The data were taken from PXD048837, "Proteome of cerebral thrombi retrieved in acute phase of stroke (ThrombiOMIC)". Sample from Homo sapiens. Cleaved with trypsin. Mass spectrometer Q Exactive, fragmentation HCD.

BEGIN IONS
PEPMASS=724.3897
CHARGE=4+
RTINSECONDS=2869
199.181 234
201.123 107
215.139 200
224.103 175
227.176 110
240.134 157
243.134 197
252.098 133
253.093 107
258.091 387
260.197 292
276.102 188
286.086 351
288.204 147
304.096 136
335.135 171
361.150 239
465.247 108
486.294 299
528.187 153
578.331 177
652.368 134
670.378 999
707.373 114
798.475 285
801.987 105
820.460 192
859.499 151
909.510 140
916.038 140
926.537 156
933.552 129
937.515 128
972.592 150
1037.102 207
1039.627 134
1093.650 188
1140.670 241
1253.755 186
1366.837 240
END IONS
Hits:
1. EC[+71.0371]ANGYLELLDHVLLTLQKPSPELK (99%)
Calculated monoisotopic mass: 2893.5259 Da
Precursor mass error: +1.3 ppm
Explained intensity: 74%
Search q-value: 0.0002
Protein's organism: Homo sapiens
Precursor neutral mass: 2893.530 Da
Annotated peaks: 260.197: y2; 486.294: y4; 670.378: y6; 798.475: y7; 926.537: y8; 1039.627: y9; 1140.670: y10; 1253.755: y11; 1366.837: y12; 801.987: y14^2+; 859.499: y15^2+; 916.038: y16^2+; 972.592: y17^2+; 1037.102: y18^2+; 1093.650: y19^2+; 304.096: b2; 652.368: y6-H2O; 909.510: y8-NH3; 286.086: b2-H2O; 528.187: b5-H2O; 276.102: a2; 199.181: internal LL-CO; 215.139: internal LT; 227.176: internal LL; 243.134: internal LE; 253.093: internal DH; 335.135: internal NGY; 465.247: internal LDHV